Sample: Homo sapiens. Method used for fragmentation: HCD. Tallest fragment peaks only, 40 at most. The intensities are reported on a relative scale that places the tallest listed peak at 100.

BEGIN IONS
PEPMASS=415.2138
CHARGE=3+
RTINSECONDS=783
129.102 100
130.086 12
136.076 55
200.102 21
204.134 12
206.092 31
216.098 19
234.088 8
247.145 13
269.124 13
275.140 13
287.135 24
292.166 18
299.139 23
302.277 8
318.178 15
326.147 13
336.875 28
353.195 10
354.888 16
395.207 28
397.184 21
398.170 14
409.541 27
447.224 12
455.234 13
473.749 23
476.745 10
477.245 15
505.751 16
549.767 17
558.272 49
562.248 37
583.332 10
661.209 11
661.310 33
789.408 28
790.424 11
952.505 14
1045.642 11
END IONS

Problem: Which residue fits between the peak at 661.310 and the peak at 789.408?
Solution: The gap is 128.098, which matches lysine (K), residue mass 128.095.

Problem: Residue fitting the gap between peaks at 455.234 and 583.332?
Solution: The separation is 128.098, consistent with lysine (K) at residue mass 128.095.

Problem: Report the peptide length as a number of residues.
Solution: 10 residues.

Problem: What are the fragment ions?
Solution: 129.102 [y1-H2O+] | 130.086 [y1-NH3+] | 136.076 [immonium Y] | 204.134 [y2+] | 275.140 [b2-NH3+] | 292.166 [b2+] | 318.178 [y3+] | 395.207 [y7++] | 409.541 [precursor-NH3+++] | 447.224 [y4+] | 455.234 [b3+] | 476.745 [y8++] | 549.767 [y9-NH3++] | 558.272 [y9++] | 562.248 [y5+] | 583.332 [b4+] | 661.310 [y6+] | 789.408 [y7+]

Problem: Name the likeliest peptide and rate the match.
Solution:
  KYYKVDENGK (confident, 99%)

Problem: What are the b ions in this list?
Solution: b2, b3 and b4.

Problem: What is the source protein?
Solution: Ubiquitin-ribosomal protein eS31 fusion protein (RPS27A, P62979), residues 104 to 113.

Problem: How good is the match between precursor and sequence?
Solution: The theoretical m/z is 415.2154, which gives an error of -3.9 ppm.

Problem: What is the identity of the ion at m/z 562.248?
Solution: For m/z 562.248, the assignment is y5+: the last 5 residues (DENGK), charge 1+.